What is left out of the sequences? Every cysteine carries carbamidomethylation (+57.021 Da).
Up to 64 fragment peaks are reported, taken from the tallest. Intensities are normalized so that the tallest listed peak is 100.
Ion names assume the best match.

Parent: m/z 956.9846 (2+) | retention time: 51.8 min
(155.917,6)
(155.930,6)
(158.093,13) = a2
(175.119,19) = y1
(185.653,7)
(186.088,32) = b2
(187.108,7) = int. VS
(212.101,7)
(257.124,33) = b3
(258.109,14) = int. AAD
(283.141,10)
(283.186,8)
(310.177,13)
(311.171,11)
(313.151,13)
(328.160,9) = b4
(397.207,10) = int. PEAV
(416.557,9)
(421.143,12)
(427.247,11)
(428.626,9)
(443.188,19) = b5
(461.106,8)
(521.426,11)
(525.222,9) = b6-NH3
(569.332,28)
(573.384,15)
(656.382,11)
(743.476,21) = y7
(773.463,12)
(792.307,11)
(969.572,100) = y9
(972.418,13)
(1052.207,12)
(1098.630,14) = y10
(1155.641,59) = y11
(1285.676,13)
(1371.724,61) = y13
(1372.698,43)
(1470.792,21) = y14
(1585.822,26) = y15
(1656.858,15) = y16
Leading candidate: NAAADVSEGEPEAVTLAIR
Reliability: 99%
Modified residues: none | Cleavage: one end was not made by the enzyme

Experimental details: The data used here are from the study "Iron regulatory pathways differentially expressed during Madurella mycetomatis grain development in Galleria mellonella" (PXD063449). Sample origin: Madurella mycetomatis. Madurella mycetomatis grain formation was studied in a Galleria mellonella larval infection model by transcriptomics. Experimental condition: strain: MM55; material: mycelia; treatment: iron limitation; time: 7 days; medium: iron-deplete yeast nitrogen base with glucose and glutamine, pH 6.5; extract: SDS lysate, FASP tryptic digest. Enzyme: trypsin. Mass spectrometer: Q Exactive. Fragmentation method: HCD.